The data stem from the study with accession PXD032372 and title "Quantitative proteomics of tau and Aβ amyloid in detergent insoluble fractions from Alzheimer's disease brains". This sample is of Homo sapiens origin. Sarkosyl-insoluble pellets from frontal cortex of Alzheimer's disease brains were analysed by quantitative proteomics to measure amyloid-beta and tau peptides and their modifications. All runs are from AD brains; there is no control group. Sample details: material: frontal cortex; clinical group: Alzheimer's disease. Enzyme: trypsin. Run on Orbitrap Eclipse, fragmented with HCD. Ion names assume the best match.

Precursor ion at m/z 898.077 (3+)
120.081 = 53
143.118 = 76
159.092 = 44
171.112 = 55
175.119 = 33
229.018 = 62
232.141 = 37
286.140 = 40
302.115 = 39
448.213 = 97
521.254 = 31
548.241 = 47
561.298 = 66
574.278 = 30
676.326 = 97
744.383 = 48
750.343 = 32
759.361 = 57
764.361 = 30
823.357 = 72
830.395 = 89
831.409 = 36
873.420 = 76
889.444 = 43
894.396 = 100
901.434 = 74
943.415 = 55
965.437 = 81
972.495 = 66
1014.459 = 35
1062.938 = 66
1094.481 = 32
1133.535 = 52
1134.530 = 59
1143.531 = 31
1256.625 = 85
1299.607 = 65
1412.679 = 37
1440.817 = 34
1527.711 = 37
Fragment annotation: 120.081 Imm-F; 143.118 a2; 159.092 Imm-W; 171.112 b2; 175.119 y1; 232.141 y2; 286.140 b3; 302.115 DW internal; 448.213 y4; 561.298 y5; 676.326 y6; 759.361 y7-CH4SO; 764.361 b13^2+; 823.357 y7; 830.395 y8-CH4SO; 894.396 y8; 901.434 y9-CH4SO; 965.437 y9; 1094.481 y10; 1299.607 b11; 1412.679 b12; 1527.711 b13
Call: AVDWIFSHIDDLDAEAAM(ox)DISEGR
Confidence in the match: very high, 99%
Modified residues: oxidation on M18; Theoretical neutral mass: 2691.2123 Da; Bond coverage: 14 of 23; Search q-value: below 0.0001; From protein: Ubiquitin carboxyl-terminal hydrolase 5 (USP5, P45974); Location: 755-778; Precursor neutral mass: 2691.209 Da; Order not shown by the fragments: A1-V2, W4-D11, S21-E22